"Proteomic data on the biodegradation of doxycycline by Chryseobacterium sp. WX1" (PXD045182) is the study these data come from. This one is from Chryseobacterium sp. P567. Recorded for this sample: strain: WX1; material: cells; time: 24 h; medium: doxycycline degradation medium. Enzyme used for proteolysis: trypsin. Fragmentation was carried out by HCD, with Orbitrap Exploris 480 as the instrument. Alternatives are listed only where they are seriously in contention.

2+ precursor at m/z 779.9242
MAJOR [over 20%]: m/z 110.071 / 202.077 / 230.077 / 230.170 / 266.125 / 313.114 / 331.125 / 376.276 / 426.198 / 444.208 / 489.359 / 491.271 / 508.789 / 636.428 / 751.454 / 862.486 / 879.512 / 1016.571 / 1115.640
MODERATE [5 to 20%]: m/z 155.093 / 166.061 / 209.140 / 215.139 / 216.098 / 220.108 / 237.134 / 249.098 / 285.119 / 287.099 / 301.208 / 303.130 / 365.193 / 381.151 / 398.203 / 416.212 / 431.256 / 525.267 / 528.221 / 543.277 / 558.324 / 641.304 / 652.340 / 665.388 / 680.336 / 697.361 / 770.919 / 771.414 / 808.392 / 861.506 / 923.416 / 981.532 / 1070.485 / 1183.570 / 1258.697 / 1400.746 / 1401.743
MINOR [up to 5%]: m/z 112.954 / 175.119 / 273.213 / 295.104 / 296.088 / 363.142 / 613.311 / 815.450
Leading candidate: DNTLVHQDFIK[TMT6plex]
Probability correct: 99%
Theoretical neutral mass: 1557.8354 Da
Precursor mass error: -1.0 ppm
Backbone bonds with an ion: 9 of 10
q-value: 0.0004
Neutral mass: 1557.834 Da
Assigned peaks:
* 110.071 = immonium H
* 209.140 = internal VH-28
* 215.139 = internal TL
* 216.098 = internal NT
* 230.077 = b2
* 230.170 = intact tag
* 237.134 = internal VH
* 266.125 = internal HQ
* 303.130 = a3
* 313.114 = b3-18
* 331.125 = b3
* 365.193 = internal VHQ
* 376.276 = y1
* 381.151 = internal HQD
* 416.212 = a4
* 426.198 = b4-18
* 431.256 = y5-18^2
* 444.208 = b4
* 489.359 = y2
* 508.789 = y6^2
* 525.267 = b5-18
* 528.221 = internal HQDF
* 543.277 = b5
* 558.324 = y7^2
* 636.428 = y3
* 652.340 = a6
* 665.388 = y9^2
* 680.336 = b6
* 751.454 = y4
* 770.919 = prec-18^2
* 771.414 = prec-17^2
* 808.392 = b7
* 861.506 = y5-18
* 862.486 = y5-17
* 879.512 = y5
* 923.416 = b8
* 1016.571 = y6
* 1070.485 = b9
* 1115.640 = y7
* 1183.570 = b10